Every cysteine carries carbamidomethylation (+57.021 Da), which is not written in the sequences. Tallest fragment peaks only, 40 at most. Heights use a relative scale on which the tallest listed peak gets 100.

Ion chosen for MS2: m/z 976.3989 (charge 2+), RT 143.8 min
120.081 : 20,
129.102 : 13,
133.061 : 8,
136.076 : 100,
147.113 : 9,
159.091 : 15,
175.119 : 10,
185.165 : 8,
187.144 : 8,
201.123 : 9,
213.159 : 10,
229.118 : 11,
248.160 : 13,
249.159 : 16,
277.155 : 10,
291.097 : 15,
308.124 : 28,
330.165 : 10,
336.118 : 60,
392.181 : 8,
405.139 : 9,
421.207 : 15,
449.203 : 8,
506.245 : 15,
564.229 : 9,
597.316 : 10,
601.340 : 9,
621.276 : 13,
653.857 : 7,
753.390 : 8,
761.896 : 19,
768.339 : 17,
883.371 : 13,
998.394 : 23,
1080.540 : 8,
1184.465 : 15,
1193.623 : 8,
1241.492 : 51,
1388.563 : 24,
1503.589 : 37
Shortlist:
  N[Deamidated]GYIDFGWDDFDEETK 95%
Bonds covered: 11 of 15
Fragment matches:
120.081 : 20 <imm F>,
129.102 : 13 <y1-H2O>,
133.061 : 8 <n/a>,
136.076 : 100 <imm Y>,
147.113 : 9 <y1>,
159.091 : 15 <imm W>,
175.119 : 10 <n/a>,
185.165 : 8 <n/a>,
187.144 : 8 <n/a>,
201.123 : 9 <ID-CO internal>,
213.159 : 10 <n/a>,
229.118 : 11 <ID internal>,
248.160 : 13 <y2>,
249.159 : 16 <YI-CO internal>,
277.155 : 10 <YI internal>,
291.097 : 15 <n/a>,
308.124 : 28 <a3>,
330.165 : 10 <n/a>,
336.118 : 60 <b3>,
392.181 : 8 <YID internal>,
405.139 : 9 <n/a>,
421.207 : 15 <a4>,
449.203 : 8 <b4>,
506.245 : 15 <y4>,
564.229 : 9 <b5>,
597.316 : 10 <n/a>,
601.340 : 9 <n/a>,
621.276 : 13 <y5>,
653.857 : 7 <n/a>,
753.390 : 8 <n/a>,
761.896 : 19 <n/a>,
768.339 : 17 <y6>,
883.371 : 13 <y7>,
998.394 : 23 <y8>,
1080.540 : 8 <n/a>,
1184.465 : 15 <n/a>,
1193.623 : 8 <n/a>,
1241.492 : 51 <y10>,
1388.563 : 24 <y11>,
1503.589 : 37 <y12>

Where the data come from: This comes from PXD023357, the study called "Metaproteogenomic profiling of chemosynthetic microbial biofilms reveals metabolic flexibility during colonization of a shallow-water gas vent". Sample details: organism: microbial mat metagenome (Epsilon- and Gammaproteobacteria); material: filamentous microbial biofilm; setting: shallow-water marine gas vent, about 3 m depth; extract: total protein, Laemmli buffer and urea, in-gel trypsin digest; method: label-free nanoLC-MS/MS, C18, Q Exactive HF, data-dependent acquisition. The protease used was trypsin.